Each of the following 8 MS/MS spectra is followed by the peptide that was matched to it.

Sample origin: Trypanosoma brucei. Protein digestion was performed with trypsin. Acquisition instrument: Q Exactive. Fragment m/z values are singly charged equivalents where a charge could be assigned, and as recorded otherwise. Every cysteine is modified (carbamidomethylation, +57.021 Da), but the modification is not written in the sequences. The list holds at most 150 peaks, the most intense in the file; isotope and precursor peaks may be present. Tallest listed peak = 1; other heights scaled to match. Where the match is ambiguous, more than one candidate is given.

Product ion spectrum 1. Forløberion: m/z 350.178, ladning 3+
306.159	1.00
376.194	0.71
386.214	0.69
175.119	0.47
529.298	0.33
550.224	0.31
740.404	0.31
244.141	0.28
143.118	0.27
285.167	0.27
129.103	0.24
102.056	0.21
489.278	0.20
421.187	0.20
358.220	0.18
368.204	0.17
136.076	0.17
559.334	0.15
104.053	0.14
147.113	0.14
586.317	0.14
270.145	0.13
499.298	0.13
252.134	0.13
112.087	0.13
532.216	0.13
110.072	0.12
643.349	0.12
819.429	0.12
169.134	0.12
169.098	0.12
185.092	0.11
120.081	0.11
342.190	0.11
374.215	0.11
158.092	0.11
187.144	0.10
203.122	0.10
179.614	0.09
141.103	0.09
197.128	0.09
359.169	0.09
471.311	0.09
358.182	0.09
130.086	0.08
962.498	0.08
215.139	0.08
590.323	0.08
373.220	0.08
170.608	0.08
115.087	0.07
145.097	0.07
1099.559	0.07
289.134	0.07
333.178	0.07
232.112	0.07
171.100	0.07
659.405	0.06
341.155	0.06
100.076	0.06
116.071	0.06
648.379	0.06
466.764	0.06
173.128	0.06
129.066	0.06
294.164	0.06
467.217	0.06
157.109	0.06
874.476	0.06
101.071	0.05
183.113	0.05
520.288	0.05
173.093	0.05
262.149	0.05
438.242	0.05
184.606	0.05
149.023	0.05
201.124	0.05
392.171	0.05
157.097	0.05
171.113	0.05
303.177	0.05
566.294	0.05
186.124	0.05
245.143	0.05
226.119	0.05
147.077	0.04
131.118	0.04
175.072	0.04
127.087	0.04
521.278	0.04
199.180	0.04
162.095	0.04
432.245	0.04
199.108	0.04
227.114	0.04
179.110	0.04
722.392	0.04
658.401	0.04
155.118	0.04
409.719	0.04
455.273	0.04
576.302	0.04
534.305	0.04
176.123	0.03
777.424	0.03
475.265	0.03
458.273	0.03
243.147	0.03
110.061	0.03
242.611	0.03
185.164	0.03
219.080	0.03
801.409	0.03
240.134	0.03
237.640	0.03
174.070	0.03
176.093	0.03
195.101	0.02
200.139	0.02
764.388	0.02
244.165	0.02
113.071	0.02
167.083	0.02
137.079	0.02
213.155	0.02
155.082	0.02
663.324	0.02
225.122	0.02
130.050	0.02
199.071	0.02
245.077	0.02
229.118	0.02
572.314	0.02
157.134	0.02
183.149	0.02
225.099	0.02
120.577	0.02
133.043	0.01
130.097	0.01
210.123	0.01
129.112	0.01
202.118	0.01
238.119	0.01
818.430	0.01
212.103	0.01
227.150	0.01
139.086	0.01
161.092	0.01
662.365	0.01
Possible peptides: {"RQTLEDMR": "very strong"}
Matched peaks: 101.071 -> imm. Q | 102.056 -> imm. E | 104.053 -> imm. M | 112.087 -> imm. R-NH3 | 129.112 -> a1 | 157.109 -> y1-H2O | 158.092 -> y1-NH3 | 175.119 -> y1 | 176.123 -> y1 iso1 | 184.606 -> b3-H2O^2 | 285.167 -> b2 | 289.134 -> y2-NH3 | 306.159 -> y2 | 358.220 -> a3 | 368.204 -> b3-H2O | 386.214 -> b3 | 421.187 -> y3 | 499.298 -> b4 | 532.216 -> y4-H2O | 550.224 -> y4

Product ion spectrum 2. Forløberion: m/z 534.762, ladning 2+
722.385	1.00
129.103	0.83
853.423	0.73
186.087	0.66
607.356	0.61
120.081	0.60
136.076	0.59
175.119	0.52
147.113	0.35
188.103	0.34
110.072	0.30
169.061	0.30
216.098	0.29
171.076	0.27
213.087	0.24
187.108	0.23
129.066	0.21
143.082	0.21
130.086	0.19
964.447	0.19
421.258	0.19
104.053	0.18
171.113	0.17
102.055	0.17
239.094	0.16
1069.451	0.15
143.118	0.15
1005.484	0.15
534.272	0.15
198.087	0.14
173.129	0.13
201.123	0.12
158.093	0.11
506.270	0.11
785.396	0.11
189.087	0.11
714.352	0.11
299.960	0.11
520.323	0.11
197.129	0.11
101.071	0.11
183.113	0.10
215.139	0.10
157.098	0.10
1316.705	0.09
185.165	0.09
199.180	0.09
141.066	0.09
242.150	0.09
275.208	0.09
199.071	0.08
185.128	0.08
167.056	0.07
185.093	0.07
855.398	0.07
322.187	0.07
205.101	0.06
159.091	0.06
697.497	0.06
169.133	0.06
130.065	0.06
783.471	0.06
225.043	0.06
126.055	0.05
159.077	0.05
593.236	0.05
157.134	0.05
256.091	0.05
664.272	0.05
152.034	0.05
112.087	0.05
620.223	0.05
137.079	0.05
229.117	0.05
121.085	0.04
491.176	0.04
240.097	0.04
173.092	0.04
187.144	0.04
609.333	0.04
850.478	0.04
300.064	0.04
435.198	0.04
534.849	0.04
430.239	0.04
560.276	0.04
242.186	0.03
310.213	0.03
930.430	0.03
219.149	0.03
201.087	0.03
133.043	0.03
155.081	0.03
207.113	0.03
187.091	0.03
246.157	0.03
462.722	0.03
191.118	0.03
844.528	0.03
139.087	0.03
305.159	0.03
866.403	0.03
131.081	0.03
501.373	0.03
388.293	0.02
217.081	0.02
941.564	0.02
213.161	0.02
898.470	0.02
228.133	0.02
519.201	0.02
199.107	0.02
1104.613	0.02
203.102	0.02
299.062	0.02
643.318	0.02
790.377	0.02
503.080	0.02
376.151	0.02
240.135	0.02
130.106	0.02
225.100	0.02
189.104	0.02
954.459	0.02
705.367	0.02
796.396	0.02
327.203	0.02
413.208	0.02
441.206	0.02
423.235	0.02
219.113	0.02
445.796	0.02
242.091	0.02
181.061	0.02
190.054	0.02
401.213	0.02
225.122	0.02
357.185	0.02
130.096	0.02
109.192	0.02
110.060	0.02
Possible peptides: {"NTMDSVVFR": "very strong"}
Matched peaks: 104.053 -> imm. M | 112.087 -> imm. R-NH3 | 120.081 -> imm. F | 121.085 -> imm. F iso1 | 158.093 -> y1-NH3 | 175.119 -> y1 | 188.103 -> a2 | 189.104 -> a2 iso1 | 198.087 -> b2-H2O | 199.071 -> b2-NH3 | 216.098 -> b2 | 305.159 -> y2-NH3 | 322.187 -> y2 | 421.258 -> y3 | 520.323 -> y4 | 607.356 -> y5 | 722.385 -> y6 | 853.423 -> y7

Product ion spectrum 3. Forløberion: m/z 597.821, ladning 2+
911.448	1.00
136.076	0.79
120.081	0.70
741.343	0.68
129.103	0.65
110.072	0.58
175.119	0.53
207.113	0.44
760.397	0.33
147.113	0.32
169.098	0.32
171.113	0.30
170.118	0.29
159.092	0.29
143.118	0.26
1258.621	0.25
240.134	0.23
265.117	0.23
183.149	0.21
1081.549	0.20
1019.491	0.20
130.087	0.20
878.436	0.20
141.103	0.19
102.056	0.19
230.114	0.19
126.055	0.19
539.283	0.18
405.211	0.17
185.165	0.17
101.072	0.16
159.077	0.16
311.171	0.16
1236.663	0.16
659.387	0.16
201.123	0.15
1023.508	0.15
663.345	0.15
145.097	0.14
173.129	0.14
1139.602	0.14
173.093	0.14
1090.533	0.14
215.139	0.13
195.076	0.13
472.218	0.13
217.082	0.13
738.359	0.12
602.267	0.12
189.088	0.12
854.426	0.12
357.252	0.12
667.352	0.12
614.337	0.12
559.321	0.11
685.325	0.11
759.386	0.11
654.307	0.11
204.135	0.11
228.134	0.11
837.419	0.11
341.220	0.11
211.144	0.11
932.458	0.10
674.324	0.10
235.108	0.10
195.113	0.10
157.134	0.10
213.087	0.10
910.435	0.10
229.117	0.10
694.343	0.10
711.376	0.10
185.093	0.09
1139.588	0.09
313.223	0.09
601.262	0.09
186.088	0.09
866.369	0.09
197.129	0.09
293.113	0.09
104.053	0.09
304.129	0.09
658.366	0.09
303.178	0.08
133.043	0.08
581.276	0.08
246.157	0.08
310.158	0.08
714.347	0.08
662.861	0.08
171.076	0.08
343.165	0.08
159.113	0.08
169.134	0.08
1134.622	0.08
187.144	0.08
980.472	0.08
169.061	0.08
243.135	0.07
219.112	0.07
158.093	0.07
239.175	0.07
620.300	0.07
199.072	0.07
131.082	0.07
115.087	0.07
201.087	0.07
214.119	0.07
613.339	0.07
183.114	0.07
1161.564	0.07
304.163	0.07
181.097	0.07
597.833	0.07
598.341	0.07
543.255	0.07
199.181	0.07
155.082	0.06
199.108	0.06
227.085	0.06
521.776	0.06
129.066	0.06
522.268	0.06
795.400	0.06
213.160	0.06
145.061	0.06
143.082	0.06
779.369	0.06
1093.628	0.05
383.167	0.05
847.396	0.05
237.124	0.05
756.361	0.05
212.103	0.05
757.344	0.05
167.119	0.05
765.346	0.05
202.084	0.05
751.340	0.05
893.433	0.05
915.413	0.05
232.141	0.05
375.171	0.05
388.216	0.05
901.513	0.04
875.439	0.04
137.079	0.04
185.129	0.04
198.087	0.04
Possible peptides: {"LGIGISDTQYK": "very strong"}
Matched peaks: 101.072 -> imm. Q | 129.103 -> y1-H2O | 130.087 -> y1-NH3 | 136.076 -> imm. Y | 137.079 -> imm. Y iso1 | 143.118 -> a2 | 147.113 -> y1 | 171.113 -> b2 | 228.134 -> internal GIG | 313.223 -> a4 | 341.220 -> b4 | 539.283 -> y4 | 654.307 -> y5 | 741.343 -> y6 | 854.426 -> y7 | 893.433 -> y8-H2O | 911.448 -> y8 | 1081.549 -> y10

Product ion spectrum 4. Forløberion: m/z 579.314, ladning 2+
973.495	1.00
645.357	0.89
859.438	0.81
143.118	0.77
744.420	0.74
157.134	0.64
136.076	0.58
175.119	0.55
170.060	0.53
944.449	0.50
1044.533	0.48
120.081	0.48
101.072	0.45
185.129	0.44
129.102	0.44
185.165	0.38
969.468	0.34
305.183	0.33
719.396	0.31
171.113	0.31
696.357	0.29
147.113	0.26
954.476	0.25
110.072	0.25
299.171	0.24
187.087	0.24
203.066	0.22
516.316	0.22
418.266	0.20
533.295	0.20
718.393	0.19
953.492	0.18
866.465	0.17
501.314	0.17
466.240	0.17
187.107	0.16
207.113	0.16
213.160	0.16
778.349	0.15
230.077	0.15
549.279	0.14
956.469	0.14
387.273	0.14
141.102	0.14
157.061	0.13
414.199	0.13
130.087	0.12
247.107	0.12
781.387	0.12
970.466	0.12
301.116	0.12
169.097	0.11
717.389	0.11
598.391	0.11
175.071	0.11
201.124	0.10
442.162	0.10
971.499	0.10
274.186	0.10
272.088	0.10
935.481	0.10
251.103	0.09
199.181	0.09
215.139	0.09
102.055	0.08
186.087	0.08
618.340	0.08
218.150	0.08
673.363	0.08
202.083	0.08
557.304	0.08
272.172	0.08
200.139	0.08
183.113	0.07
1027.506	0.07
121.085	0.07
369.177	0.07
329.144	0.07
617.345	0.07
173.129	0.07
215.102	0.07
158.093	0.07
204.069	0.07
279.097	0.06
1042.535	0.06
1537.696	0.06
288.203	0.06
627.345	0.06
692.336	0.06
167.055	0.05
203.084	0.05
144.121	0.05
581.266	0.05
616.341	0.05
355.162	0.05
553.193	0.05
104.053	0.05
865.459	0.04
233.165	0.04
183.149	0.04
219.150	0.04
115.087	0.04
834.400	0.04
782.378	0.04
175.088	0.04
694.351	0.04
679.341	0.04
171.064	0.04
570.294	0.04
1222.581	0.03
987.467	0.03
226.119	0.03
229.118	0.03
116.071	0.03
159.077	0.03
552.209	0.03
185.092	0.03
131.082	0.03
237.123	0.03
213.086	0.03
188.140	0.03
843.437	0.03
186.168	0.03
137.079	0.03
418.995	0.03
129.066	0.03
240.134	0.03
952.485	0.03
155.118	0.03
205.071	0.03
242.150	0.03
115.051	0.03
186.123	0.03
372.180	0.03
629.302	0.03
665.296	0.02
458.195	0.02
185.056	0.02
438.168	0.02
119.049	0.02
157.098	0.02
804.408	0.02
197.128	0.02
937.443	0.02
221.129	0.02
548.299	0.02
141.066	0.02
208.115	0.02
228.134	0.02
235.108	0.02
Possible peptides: {"LANDVEEIVR": "very strong"}
Matched peaks: 102.055 -> imm. E | 157.134 -> a2 | 158.093 -> y1-NH3 | 175.119 -> y1 | 185.129 -> b2 | 274.186 -> y2 | 299.171 -> b3 | 301.116 -> internal AND | 329.144 -> internal NDV | 387.273 -> y3 | 414.199 -> b4 | 516.316 -> y4 | 627.345 -> y5-H2O | 645.357 -> y5 | 744.420 -> y6 | 956.469 -> y8-NH3 | 973.495 -> y8 | 1027.506 -> y9-NH3 | 1044.533 -> y9

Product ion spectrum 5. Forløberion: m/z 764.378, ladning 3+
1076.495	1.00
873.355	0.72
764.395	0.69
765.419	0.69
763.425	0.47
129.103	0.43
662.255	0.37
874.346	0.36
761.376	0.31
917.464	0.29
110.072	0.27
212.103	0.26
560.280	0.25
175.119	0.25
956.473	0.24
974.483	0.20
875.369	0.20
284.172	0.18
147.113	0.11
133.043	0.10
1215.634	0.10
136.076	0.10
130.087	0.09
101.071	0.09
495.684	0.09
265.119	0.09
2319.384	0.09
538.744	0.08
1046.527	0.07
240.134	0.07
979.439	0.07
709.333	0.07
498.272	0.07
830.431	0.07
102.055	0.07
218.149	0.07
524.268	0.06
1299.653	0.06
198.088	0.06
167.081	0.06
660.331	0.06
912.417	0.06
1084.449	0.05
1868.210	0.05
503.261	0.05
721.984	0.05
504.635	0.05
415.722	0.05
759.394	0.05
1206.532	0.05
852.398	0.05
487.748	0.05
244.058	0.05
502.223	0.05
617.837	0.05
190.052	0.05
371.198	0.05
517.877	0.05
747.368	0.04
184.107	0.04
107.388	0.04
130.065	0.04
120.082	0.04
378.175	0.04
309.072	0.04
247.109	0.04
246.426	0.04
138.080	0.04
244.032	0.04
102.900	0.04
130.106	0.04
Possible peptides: {"RVDTTSVAGSLQPSQSGGSTAER": "strong"}
Matched peaks: 101.071 -> imm. Q | 102.055 -> imm. E | 175.119 -> y1 | 371.198 -> b3 | 415.722 -> b8^2 | 487.748 -> b10^2 | 538.744 -> y11^2 | 660.331 -> b6 | 759.394 -> b7 | 830.431 -> b8 | 875.369 -> y9-NH3 | 956.473 -> b10-H2O | 974.483 -> b10 | 979.439 -> y10 | 1076.495 -> y11 | 1215.634 -> b12 | 1299.653 -> y13-H2O

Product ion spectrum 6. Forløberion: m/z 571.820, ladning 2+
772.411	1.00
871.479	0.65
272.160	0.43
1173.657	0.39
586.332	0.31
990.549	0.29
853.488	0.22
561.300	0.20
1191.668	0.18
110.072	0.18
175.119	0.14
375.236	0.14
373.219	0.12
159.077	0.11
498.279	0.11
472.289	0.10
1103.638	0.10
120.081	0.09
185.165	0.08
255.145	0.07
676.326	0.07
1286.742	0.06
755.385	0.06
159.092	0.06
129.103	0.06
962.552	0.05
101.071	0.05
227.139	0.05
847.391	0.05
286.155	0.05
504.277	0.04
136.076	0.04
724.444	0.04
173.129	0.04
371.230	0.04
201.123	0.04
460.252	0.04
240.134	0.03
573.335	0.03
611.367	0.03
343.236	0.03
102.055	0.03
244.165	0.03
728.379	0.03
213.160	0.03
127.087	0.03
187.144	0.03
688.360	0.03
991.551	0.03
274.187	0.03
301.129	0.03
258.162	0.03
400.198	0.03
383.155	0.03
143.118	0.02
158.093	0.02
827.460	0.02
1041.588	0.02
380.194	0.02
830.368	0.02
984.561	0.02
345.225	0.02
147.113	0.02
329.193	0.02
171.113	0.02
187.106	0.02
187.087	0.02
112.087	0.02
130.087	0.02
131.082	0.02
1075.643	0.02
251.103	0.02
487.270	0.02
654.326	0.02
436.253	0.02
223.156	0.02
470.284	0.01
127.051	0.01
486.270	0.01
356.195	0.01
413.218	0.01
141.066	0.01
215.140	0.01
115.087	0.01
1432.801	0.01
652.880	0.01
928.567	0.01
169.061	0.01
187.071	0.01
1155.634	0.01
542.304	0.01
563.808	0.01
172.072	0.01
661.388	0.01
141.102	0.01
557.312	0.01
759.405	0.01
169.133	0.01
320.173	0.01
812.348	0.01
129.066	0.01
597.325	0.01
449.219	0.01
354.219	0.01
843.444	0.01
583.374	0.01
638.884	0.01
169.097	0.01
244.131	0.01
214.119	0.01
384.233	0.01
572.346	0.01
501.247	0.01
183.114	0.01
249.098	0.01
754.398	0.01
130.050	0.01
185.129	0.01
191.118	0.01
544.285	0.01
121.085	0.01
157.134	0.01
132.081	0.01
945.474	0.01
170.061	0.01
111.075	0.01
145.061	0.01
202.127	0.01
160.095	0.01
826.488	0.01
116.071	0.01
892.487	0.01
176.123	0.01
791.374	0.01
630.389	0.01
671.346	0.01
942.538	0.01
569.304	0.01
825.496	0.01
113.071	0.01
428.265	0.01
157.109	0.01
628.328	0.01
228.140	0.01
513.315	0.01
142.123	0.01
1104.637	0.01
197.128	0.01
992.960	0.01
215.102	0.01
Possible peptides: {"TGIVWNVTPR": "very strong"}
Matched peaks: 112.087 -> imm. R-NH3 | 131.082 -> a2 | 141.066 -> b2-H2O | 143.118 -> internal GI-CO | 157.109 -> y1-H2O | 158.093 -> y1-NH3 | 159.077 -> b2 | 159.092 -> imm. W | 160.095 -> imm. W iso1 | 171.113 -> internal GI | 173.129 -> internal VT-CO | 175.119 -> y1 | 176.123 -> y1 iso1 | 183.114 -> internal VT-H2O | 185.165 -> internal IV-CO | 201.123 -> internal VT | 202.127 -> internal VT iso1 | 213.160 -> internal IV | 214.119 -> internal NV | 244.165 -> a3 | 255.145 -> y2-NH3 | 258.162 -> internal VW-CO | 272.160 -> b3 | 286.155 -> internal VW | 301.129 -> internal WN | 343.236 -> a4 | 356.195 -> y3-NH3 | 371.230 -> b4 | 373.219 -> y3 | 400.198 -> internal VWN | 472.289 -> y4 | 501.247 -> internal WNVT | 557.312 -> b5 | 569.304 -> y5-NH3 | 586.332 -> y5 | 654.326 -> b6-NH3 | 671.346 -> b6 | 754.398 -> y6-H2O | 755.385 -> y6-NH3 | 772.411 -> y6 | 984.561 -> y8 | 1041.588 -> y9

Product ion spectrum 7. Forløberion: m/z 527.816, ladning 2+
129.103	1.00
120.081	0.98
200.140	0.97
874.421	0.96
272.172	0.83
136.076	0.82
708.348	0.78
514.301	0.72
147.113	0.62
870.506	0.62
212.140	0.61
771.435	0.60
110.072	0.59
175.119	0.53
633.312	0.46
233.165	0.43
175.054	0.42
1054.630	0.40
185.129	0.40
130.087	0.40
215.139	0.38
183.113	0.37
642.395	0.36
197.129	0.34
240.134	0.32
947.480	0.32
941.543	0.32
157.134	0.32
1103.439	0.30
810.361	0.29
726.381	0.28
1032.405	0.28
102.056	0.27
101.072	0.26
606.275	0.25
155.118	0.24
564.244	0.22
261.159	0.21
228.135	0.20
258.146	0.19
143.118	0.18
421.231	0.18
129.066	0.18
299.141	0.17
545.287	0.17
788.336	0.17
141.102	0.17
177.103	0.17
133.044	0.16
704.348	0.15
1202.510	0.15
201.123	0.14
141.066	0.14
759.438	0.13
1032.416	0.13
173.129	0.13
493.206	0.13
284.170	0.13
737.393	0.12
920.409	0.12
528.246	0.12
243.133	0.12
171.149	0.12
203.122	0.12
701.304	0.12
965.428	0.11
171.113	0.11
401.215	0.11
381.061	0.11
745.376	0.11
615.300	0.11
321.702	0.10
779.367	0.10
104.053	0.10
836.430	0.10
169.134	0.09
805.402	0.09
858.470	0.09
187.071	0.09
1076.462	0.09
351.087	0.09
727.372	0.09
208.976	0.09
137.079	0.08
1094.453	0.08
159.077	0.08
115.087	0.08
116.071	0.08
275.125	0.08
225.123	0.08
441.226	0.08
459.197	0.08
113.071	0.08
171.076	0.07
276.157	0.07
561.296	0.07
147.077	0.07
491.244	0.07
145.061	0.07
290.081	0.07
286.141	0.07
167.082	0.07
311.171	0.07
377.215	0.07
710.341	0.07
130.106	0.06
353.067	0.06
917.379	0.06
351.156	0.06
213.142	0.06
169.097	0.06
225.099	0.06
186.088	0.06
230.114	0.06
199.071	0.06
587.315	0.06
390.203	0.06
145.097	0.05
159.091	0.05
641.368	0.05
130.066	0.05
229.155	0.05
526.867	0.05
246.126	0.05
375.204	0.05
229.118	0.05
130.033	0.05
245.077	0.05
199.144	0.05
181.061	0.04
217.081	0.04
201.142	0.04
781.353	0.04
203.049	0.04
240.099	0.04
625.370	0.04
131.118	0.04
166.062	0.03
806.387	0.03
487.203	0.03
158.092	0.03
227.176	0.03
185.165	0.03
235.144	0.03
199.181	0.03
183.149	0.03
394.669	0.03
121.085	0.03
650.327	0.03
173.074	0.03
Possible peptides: {"LAVEKLEPR": "very strong"}
Matched peaks: 102.056 -> imm. E | 157.134 -> a2 | 158.092 -> y1-NH3 | 175.119 -> y1 | 185.129 -> b2 | 272.172 -> y2 | 321.702 -> y5^2 | 377.215 -> y6-H2O^2 | 401.215 -> y3 | 514.301 -> y4 | 625.370 -> y5-NH3 | 642.395 -> y5 | 771.435 -> y6 | 870.506 -> y7 | 941.543 -> y8 | 1054.630 -> p

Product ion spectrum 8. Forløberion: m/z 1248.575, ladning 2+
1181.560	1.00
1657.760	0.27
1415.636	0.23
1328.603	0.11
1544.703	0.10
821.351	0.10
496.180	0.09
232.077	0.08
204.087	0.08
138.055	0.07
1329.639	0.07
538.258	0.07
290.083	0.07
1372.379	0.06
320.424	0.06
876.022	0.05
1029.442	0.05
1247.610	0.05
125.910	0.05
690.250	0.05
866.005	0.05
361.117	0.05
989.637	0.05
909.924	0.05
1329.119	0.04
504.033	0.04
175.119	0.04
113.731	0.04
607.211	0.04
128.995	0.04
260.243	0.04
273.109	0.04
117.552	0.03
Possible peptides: {"ACEYTTILESFPQEAAFSFER": "strong"}
Matched peaks: 175.119 -> y1 | 232.077 -> b2 | 361.117 -> b3 | 538.258 -> y4 | 607.211 -> b5-H2O | 821.351 -> b7-H2O | 1181.560 -> y10 | 1328.603 -> y11 | 1415.636 -> y12 | 1544.703 -> y13 | 1657.760 -> y14